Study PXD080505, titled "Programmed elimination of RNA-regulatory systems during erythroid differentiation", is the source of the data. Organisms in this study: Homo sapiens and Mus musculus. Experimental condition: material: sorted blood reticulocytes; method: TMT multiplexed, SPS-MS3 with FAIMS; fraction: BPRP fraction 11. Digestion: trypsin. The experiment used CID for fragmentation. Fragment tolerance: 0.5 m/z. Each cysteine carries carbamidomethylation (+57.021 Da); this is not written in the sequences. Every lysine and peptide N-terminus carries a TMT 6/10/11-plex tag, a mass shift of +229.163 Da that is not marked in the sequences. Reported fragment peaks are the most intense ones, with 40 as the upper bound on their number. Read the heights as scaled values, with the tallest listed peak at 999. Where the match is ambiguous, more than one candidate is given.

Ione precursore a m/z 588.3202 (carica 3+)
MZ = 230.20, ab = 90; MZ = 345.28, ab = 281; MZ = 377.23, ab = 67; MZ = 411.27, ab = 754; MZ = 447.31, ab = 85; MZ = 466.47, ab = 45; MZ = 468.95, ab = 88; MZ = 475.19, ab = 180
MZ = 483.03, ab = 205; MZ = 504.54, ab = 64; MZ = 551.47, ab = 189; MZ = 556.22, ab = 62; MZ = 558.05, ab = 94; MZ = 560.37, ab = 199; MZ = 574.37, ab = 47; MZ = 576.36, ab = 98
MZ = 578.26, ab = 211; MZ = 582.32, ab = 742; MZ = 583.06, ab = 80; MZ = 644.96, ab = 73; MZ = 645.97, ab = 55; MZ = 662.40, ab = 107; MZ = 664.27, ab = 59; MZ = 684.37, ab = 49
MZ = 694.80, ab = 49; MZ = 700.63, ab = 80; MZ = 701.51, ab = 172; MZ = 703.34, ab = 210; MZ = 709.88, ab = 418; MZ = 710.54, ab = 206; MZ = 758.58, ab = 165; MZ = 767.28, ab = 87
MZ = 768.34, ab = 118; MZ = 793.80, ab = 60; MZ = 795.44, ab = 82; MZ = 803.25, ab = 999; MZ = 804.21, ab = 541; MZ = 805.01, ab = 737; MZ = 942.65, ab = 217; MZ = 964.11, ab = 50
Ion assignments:
m/z 582.32: parent-H2O+++
m/z 709.88: y11++
m/z 345.28: b1
m/z 483.03: b7++
m/z 551.47: b8++
m/z 662.40: y4
m/z 447.31: y2
m/z 795.44: b6-H2O
m/z 504.54: y7++
m/z 694.80: b11++
Best match: DQLVAGEHSQAK, carrying a sodium ion in place of a proton (+21.982 Da) at an undetermined site, probability 0.90
Protein match: Spectrin alpha chain, erythrocytic 1 (Spta1, P08032)
Location: 1989-2000